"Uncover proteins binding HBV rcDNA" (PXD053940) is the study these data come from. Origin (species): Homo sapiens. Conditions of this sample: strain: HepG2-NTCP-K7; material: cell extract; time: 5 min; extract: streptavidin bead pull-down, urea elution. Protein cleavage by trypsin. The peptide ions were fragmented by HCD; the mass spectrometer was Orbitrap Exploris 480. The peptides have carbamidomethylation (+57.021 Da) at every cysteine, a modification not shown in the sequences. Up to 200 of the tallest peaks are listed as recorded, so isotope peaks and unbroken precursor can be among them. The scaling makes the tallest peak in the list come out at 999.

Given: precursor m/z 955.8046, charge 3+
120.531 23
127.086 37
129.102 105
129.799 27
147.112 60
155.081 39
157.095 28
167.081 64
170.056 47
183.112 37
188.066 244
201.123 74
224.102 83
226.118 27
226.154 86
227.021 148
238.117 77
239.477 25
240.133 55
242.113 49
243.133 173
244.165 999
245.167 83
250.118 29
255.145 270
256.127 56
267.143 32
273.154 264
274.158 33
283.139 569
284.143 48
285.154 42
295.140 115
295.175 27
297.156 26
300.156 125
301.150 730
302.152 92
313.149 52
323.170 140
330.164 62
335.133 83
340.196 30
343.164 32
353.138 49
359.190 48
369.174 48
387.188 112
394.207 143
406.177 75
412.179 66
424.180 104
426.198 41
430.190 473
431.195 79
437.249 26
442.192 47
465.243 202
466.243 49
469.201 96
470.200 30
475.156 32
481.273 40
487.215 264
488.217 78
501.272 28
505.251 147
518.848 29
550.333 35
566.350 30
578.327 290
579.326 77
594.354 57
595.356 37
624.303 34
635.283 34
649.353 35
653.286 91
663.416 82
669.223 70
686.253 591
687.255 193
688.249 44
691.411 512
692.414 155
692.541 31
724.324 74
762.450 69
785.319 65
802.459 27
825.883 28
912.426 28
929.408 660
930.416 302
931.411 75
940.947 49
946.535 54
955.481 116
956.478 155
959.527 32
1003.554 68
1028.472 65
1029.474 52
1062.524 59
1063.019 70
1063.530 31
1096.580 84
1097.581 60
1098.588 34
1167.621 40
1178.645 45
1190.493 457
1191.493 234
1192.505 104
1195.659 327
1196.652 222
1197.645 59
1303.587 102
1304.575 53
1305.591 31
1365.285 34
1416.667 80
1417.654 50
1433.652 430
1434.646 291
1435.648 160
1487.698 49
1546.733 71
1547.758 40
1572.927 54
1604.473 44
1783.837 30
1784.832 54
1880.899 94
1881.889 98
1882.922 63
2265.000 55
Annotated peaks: int GP-CO at 127.09, y1-H2O at 129.10, y1 at 147.11, int GP at 155.08, b2-H2O at 170.06, int SL-H2O at 183.11, b2 at 188.07, int SL at 201.12, int GPS-H2O at 224.10, int PQ at 226.12, y2-H2O at 226.15, int PSA-H2O at 238.12, int GPS at 242.11, int LE at 243.13, y2 at 244.17, y2 isotope at 245.17, int PSA at 256.13, a3 at 273.15, a3 isotope at 274.16, b3-H2O at 283.14, b3-H2O isotope at 284.14, int PQA at 297.16, int LEG at 300.16, b3 at 301.15, b3 isotope at 302.15, int GPSA at 313.15, int PPQ at 323.17, int SLE at 330.16, y3 at 359.19, int SLEG at 387.19, int APPQ at 394.21, b4-H2O at 412.18, b4 at 430.19, b4 isotope at 431.20, int PPQAA at 465.24, int PPQAA isotope at 466.24, b5-H2O at 469.20, b5-H2O isotope at 470.20, int PQAAL at 481.27, b5 at 487.22, b5 isotope at 488.22, y5 at 501.27, int PGNHV at 505.25, int PPQAAL at 578.33, int PPQAAL isotope at 579.33, int PQAALL at 594.35, int PQAALL isotope at 595.36, b7-H2O at 653.29, b8-H2O at 724.32, y9 at 929.41, y9 isotope at 930.42, y10 at 1028.47, y10 isotope at 1029.47, y21^2+ at 1062.52, y21^2+ isotope at 1063.02, y14 at 1433.65, y14 isotope at 1434.65, y14 2nd isotope at 1435.65, y15 at 1546.73
Match: (carb)-GSLEGPSAPPQAALLPGNHVPNGCAADPK, low, 40%